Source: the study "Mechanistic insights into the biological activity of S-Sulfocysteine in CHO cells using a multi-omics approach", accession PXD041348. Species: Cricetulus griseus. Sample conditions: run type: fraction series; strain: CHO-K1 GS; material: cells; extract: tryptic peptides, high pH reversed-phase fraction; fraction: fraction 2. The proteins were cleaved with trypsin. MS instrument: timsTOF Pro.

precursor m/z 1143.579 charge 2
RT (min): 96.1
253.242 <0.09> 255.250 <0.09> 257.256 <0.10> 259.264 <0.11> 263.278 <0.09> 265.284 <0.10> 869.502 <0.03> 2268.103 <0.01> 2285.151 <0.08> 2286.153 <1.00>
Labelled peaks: 869.502 is y5, 2286.153 is prec
Sequence: (tmtpro)-NSYVAGQYDDPASYK(tmtpro) - 60% or another sequence or form - 40%